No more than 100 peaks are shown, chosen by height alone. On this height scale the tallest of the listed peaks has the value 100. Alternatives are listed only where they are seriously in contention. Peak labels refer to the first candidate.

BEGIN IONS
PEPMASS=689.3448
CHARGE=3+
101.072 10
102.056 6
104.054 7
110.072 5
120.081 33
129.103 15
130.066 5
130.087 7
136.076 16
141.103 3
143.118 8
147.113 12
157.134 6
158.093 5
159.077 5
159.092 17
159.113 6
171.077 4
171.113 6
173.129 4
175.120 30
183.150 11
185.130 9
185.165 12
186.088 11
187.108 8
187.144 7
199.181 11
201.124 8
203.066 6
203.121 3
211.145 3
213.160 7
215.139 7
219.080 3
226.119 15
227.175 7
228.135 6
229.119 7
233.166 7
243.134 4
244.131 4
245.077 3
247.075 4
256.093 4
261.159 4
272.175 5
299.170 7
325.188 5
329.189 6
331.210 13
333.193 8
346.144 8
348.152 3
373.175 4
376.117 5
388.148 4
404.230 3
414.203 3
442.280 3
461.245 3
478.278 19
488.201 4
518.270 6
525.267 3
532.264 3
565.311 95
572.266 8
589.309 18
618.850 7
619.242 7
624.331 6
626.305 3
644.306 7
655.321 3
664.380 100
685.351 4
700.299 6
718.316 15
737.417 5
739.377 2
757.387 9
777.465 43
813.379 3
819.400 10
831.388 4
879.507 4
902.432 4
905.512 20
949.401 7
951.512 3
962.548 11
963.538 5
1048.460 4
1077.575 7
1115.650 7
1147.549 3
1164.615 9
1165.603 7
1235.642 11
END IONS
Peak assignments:
| m/z | ion |
|---|---|
| 175.120 | y1 |
| 331.210 | y3 |
| 478.278 | y4 |
| 565.311 | y5 |
| 664.380 | y6 |
| 777.465 | y7 |
| 962.548 | y9 |
| 1077.575 | y10 |
| 1164.615 | y11 |
| 1235.642 | y12 |
| 244.131 | b3 |
| 373.175 | b4 |
| 488.201 | b5 |
| 619.242 | b6 |
| 718.316 | b7 |
| 831.388 | b8 |
| 902.432 | b9 |
| 158.093 | y1-NH3 |
| 226.119 | b3-H2O |
| 700.299 | b7-H2O |
| 813.379 | b8-H2O |
| 157.134 | internal LA-CO |
| 159.077 | internal AS |
| 159.113 | internal SV-CO |
| 185.130 | internal LA |
| 185.165 | internal VL-CO |
| 186.088 | internal GQ |
| 187.108 | internal SV |
| 201.124 | internal VE-CO |
| 203.066 | internal SD |
| 213.160 | internal VL |
| 219.080 | internal DM-CO |
| 229.119 | internal VE |
| 245.077 | internal ED |
| 247.075 | internal DM |
| 299.170 | internal GQL |
| 346.144 | internal DMV |
| 376.117 | internal EDM |
| 388.148 | internal SDGQ |
| 414.203 | internal DGQL |
| 101.072 | immonium Q |
| 102.056 | immonium E |
| 104.054 | immonium M |
| 120.081 | immonium F |
Proposed sequence: GSVEDMVLASDGQLVSFGVR [secure, 99%]
Mods: none
Formula: C88H144N24O31S
Calculated mass: 2065.0150 Da
Matched intensity: 62%
Bonds covered: 15 of 19
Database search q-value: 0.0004
Protein's organism: Trypanosoma brucei
Order not shown by the fragments: G1-V3, G12-Q13, G18-V19

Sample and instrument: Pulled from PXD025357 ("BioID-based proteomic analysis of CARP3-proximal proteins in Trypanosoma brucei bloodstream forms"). Source organism: Trypanosoma brucei. Recorded for this sample: material: cells; time: bloodstream form. Digestion protease: trypsin. Mass spectrometer used: Q Exactive. The peak lists were processed by MaxQuant, which moves fragments of known charge to their 1+ m/z.